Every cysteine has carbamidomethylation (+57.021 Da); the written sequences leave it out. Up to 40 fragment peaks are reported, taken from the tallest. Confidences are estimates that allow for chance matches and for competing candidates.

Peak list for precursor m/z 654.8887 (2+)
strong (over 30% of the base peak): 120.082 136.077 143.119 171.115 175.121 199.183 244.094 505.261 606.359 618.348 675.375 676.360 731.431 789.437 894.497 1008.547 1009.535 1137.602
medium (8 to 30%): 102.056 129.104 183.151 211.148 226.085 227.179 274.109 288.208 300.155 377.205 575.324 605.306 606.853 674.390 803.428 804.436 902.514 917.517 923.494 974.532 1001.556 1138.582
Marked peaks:
175.121: y1+
288.208: y2+
1001.556: y8+
606.359: y10++
102.056: E immonium
Ranking: {"PPLVIKEDELR": "55%", "none of these": "45%"}
Precursor neutral mass: 1307.763 Da

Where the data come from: Organism of origin: Homo sapiens. Sample details: strain: HK-2; material: cells. The protein sample was treated with trypsin for digestion. Instrument = Q Exactive; fragmentation = HCD.